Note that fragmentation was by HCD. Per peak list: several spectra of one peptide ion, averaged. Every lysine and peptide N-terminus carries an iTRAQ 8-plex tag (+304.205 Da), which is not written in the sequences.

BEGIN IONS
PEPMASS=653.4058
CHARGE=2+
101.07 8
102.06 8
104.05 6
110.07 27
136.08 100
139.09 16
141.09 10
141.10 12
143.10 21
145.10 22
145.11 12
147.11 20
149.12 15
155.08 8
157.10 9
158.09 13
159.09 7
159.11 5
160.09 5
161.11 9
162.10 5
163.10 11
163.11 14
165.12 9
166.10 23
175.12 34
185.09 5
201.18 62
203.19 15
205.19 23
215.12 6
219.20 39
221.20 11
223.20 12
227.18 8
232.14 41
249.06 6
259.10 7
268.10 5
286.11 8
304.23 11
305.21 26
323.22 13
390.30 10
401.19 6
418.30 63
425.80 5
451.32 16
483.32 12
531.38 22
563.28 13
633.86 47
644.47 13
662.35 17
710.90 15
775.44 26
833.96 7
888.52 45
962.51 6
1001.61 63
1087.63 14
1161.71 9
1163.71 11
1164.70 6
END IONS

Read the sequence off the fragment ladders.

From precursor m/z 653.4058 and charge 2+, the neutral mass comes to 1304.797 Da.

y ions in order from the C-terminus, measured from water plus a proton (19.018):
y1 175.12: +156.10 = R
y2 232.14: +57.02 = G
y? 563.28: +331.14 = unidentified residues
y? 662.35: +99.07 = V
y? 775.44: +113.09 = L/I
y? 888.52: +113.08 = L/I
The gap from the last y ion to the whole peptide (MH+) is 417.28, which corresponds to L/I with the terminal +304.21

Take a proton (1.007) as the start and read the b series from the N-terminus:
b1 418.30: +417.29 = L/I with the terminal +304.21
b2 531.38: +113.08 = L/I
b3 644.47: +113.09 = L/I

So far the sequence reads LLLV[331.14]GR, with masses in place of the unread parts. Any L could be I.

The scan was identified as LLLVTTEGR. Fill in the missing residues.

331.14 = TTE (calculated 331.138)
Calculated mass 1304.797 Da; observed 1304.797 Da.

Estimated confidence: very high
Marked peaks:
418.30,b1
888.52,y8
232.14,y2
175.12,y1
305.21,tag ion
775.44,y7
531.38,b2
662.35,y6
158.09,y1-17
644.47,b3
563.28,y5
390.30,a1
102.06,imm(E)
215.12,y2-17